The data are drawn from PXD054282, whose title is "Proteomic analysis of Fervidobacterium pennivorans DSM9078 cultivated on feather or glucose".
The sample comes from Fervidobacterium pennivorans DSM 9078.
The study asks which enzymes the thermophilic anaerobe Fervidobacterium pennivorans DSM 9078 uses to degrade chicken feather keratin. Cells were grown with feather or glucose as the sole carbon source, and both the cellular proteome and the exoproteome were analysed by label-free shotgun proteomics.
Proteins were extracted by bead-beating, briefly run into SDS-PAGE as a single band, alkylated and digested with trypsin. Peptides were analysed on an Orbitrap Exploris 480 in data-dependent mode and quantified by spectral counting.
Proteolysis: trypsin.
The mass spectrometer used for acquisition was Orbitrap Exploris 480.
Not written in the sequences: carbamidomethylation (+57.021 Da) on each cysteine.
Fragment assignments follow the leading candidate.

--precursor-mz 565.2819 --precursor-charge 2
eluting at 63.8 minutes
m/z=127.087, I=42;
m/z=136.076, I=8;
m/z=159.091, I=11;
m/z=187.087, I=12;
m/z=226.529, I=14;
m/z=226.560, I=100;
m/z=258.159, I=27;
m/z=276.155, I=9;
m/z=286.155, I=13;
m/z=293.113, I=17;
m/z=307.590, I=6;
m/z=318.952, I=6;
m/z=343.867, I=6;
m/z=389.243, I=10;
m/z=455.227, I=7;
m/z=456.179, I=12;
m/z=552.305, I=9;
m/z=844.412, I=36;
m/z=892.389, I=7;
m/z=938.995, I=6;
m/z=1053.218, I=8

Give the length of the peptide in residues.
8 amino acid residues.

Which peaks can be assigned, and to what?
y2+ +EK 276.155, y3+ +I 389.243, y4+ +Y 552.305, y6+ +YE 844.412, b2+ +VW 286.155, a2+ 258.159, int YEY 456.179, Y immonium 136.076, W immonium 159.091

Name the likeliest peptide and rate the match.
VWYEYIEK (very strong, 99%)

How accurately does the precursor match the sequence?
Calculated m/z 565.2819 implies an error of +0.1 ppm.

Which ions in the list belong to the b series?
b2.

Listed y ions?
y2, y3, y4 and y6.

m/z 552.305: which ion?
m/z 552.305: y4+, the last 4 residues (YIEK), charge 1+.